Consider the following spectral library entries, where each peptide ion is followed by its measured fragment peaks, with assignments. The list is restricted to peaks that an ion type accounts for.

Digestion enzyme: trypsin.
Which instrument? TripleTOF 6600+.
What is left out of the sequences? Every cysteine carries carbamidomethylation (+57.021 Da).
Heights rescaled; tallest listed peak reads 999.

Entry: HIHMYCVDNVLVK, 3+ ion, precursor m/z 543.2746
add_peak(136.076, 471) imm(Y)
add_peak(147.116, 354) y1+
add_peak(246.180, 177) y2+
add_peak(251.155, 177) b2+
add_peak(341.661, 177) b5++
add_peak(370.202, 472) b3-H2O+
add_peak(388.213, 236) b3+
add_peak(421.672, 361) b6++
add_peak(442.231, 295) internal DNVL
add_peak(473.755, 531) y8++
add_peak(519.254, 638) b4+
add_peak(572.377, 236) y5+
add_peak(585.746, 413) b9++
add_peak(654.321, 177) a5+
add_peak(682.318, 295) b5+
add_peak(687.399, 938) y6+
add_peak(786.470, 928) y7+
add_peak(842.349, 177) b6+
add_peak(946.505, 999) y8+
add_peak(1109.578, 177) y9+
add_peak(1269.547, 472) b10+
Confidence: 0.99

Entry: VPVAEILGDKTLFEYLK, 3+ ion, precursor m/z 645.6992
add_peak(129.104, 87) y1-H2O+
add_peak(147.110, 87) y1+
add_peak(169.131, 349) a2+
add_peak(215.140, 87) internal TL
add_peak(720.397, 131) y12++
add_peak(795.427, 87) y6-NH3+
add_peak(812.455, 131) y6+
add_peak(820.448, 435) y14++
add_peak(913.505, 109) y7+
add_peak(918.514, 305) y16++
add_peak(1022.584, 87) b10+
add_peak(1213.635, 218) y10+
add_peak(1326.757, 87) y11+
add_peak(1738.967, 523) y15+
add_peak(1836.026, 999) y16+
Confidence: 0.99

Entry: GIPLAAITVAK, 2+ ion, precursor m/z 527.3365
add_peak(143.118, 75) a2+
add_peak(171.111, 35) b2+
add_peak(183.150, 57) internal IP-CO
add_peak(211.144, 48) internal IP
add_peak(268.167, 12) b3+
add_peak(282.180, 12) internal PLA
add_peak(300.192, 18) y3-NH3+
add_peak(418.265, 14) y4+
add_peak(531.346, 17) y5+
add_peak(602.389, 33) y6+
add_peak(673.423, 143) y7+
add_peak(786.504, 55) y8+
add_peak(883.560, 999) y9+
Confidence: 0.99

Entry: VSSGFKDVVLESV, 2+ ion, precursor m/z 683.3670
add_peak(159.113, 137) a2+
add_peak(205.118, 999) y2+
add_peak(330.165, 137) internal LES
add_peak(334.161, 182) y3+
add_peak(478.227, 137) b5+
add_peak(516.791, 137) b10++
add_peak(820.424, 273) b8+
add_peak(919.485, 868) b9+
add_peak(1032.561, 501) b10+
add_peak(1161.613, 738) b11+
add_peak(1230.621, 228) b12-H2O+
add_peak(1248.647, 137) b12+
Confidence: 0.99

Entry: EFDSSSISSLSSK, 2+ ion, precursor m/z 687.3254
add_peak(147.112, 162) y1+
add_peak(217.120, 162) y2-NH3+
add_peak(249.122, 290) a2+
add_peak(277.118, 243) b2+
add_peak(321.175, 243) y3+
add_peak(374.128, 404) b3-H2O+
add_peak(461.169, 486) b4-H2O+
add_peak(608.330, 593) y6+
add_peak(791.414, 485) y8-NH3+
add_peak(808.440, 566) y8+
add_peak(877.460, 162) y9-H2O+
add_peak(895.469, 485) y9+
add_peak(982.516, 162) y10+
add_peak(1097.535, 999) y11+
Confidence: 0.99

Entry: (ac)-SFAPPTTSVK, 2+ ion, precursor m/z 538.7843
add_peak(120.080, 165) imm(F)
add_peak(249.123, 20) a2+
add_peak(259.107, 253) b2-H2O+
add_peak(277.118, 263) b2+
add_peak(320.163, 20) a3+
add_peak(348.153, 158) b3+
add_peak(529.774, 20) prec-H2O++
add_peak(535.314, 27) y5+
add_peak(632.357, 73) y6+
add_peak(711.399, 33) y7-H2O+
add_peak(729.415, 999) y7+
add_peak(800.450, 93) y8+
add_peak(947.522, 13) y9+
Confidence: 0.99